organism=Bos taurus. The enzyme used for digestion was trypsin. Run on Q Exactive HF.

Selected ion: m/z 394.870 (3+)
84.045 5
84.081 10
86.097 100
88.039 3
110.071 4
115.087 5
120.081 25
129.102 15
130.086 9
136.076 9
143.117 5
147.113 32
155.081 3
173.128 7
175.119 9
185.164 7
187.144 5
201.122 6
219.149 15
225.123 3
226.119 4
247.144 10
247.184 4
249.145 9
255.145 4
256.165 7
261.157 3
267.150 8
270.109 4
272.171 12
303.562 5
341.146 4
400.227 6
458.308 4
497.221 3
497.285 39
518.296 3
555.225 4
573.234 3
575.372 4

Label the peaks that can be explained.
84.045 -> Imm-Q-NH3 | 86.097 -> Imm-L/I | 88.039 -> Imm-D | 155.081 -> b2 | 175.119 -> y1 | 226.119 -> int PQ | 249.145 -> y4^2 | 255.145 -> y2-NH3 | 270.109 -> b3 | 272.171 -> y2 | 400.227 -> y3 | 497.285 -> y4 | 555.225 -> b6-H2O | 573.234 -> b6

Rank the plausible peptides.
GPDTMALPQPR
Confidence: 99%